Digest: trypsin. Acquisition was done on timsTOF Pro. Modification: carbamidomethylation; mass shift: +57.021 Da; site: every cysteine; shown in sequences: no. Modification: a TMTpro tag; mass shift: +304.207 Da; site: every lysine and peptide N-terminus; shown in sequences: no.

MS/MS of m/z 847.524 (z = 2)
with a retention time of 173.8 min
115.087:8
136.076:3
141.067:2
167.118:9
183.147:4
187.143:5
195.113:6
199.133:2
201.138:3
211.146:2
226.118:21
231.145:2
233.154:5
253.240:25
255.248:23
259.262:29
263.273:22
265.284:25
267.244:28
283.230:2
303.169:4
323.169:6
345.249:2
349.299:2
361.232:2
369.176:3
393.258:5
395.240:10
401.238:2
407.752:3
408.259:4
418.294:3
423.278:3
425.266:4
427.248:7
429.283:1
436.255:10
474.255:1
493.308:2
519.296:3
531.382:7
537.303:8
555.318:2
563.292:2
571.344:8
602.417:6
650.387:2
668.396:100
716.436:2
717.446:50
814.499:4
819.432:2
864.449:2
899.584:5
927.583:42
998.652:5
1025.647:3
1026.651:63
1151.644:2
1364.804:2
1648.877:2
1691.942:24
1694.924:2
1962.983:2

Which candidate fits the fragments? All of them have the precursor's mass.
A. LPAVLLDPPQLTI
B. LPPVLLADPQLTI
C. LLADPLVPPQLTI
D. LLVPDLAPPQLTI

Chosen: C (LLADPLVPPQLTI). The b and y ion matches total 5 for A, 3 for B, 9 for C and 6 for D.

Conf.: 0.99
Assignments: 167.118 int PP-CO, 183.147 int PL-CO, 195.113 int PP, 211.146 int PL, 226.118 int PQ, 323.169 int PPQ, 418.294 b1, 436.255 int PPQL, 531.382 b2, 537.303 int PPQLT, 571.344 y5, 602.417 b3, 650.387 y6-H2O, 668.396 y6, 717.446 b4, 814.499 b5, 899.584 a6, 927.583 b6, 998.652 a7, 1026.651 b7